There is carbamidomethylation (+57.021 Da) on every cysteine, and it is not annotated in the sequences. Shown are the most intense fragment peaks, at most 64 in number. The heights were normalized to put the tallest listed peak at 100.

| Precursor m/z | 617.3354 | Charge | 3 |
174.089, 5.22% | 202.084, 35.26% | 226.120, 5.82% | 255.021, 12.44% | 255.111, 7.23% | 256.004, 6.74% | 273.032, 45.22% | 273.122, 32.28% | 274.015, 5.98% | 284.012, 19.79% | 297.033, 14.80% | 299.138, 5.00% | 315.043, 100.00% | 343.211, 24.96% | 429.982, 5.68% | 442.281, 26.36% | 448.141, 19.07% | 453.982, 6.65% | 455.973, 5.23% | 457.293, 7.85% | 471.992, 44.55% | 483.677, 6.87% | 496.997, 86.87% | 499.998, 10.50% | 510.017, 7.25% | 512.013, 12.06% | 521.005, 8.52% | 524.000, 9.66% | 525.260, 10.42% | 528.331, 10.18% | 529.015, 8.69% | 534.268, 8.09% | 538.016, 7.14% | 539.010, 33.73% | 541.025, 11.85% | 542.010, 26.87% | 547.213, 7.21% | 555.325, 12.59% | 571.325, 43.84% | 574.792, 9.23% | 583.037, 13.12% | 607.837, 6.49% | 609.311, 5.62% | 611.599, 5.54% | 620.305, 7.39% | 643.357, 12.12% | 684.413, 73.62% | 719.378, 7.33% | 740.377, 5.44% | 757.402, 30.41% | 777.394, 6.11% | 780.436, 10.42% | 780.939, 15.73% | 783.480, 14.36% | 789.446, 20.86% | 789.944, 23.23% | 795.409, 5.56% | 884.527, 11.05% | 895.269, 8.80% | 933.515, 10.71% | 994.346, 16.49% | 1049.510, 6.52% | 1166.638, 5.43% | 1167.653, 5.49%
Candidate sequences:
1. NSAPSNLGPQTVLEVPAR (0.99)
Modifications: none | Elemental formula: C79H132N24O27 | Theoretical neutral mass: 1848.9694 Da | Precursor mass error: +8.1 ppm | Protein: Transmembrane protein C16orf54 (C16orf54, Q6UWD8) | Position in protein: 131-148 | Protein's organism: Homo sapiens | Residues the ladder does not order: N1-S2, P4-G8, P9-Q10, P16-R18
Peak identities: a2 at 174.089, b2 at 202.084, b3-18 at 255.111, b3 at 273.122, internal-PSN at 299.138, y3 at 343.211, y4 at 442.281, y10^2 at 555.325, y5 at 571.325, y6 at 684.413, y15-18^2 at 780.436, y15-18^2 M+1 at 780.939, y7 at 783.480, y15^2 at 789.446, y15^2 M+1 at 789.944, y8 at 884.527, b11-18 at 1049.510

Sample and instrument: The material is from Homo sapiens. For these spectra the fragmentation method was HCD.